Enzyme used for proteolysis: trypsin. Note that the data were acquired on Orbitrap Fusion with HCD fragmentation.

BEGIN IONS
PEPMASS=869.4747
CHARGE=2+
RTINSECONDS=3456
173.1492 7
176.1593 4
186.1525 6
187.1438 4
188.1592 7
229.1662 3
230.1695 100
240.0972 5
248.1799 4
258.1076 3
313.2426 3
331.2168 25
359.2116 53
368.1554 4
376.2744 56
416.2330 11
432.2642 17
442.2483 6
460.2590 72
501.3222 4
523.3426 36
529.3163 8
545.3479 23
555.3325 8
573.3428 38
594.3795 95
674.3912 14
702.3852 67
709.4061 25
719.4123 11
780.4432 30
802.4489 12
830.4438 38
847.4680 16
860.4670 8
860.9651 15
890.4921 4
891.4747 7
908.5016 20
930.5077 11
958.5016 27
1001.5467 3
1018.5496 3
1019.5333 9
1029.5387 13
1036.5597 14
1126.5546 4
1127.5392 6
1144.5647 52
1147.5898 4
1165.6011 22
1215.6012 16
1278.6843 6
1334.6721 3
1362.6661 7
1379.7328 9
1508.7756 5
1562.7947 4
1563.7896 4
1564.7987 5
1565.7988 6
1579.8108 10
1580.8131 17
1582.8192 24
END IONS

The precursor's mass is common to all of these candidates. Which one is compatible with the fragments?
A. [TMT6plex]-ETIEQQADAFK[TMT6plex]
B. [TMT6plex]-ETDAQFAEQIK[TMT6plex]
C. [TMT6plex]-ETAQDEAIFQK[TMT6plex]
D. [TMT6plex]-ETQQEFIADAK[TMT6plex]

Candidate A. Matches among the b and y ions: 20 for A, 6 for B, 6 for C and 6 for D.

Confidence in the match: 99%
Peak assignments: 376.2744 -> y1, 523.3426 -> y2, 594.3795 -> y3, 709.4061 -> y4, 780.4432 -> y5, 908.5016 -> y6, 1036.5597 -> y7, 1165.6011 -> y8, 1278.6843 -> y9, 1379.7328 -> y10, 359.2116 -> b1, 460.2590 -> b2, 573.3428 -> b3, 702.3852 -> b4, 830.4438 -> b5, 958.5016 -> b6, 1029.5387 -> b7, 1144.5647 -> b8, 1215.6012 -> b9, 1362.6661 -> b10, 890.4921 -> y6-H2O, 891.4747 -> y6-NH3, 1018.5496 -> y7-H2O, 1019.5333 -> y7-NH3, 1147.5898 -> y8-H2O, 442.2483 -> b2-H2O, 555.3325 -> b3-H2O, 1126.5546 -> b8-H2O, 1127.5392 -> b8-NH3, 331.2168 -> a1, 432.2642 -> a2, 545.3479 -> a3, 674.3912 -> a4, 802.4489 -> a5, 930.5077 -> a6, 1001.5467 -> a7, 1334.6721 -> a10, 860.4670 -> prec-H2O^2+, 860.9651 -> prec-NH3^2+, 240.0972 -> int. EQ-H2O, 258.1076 -> int. EQ, 230.1695 -> tag ion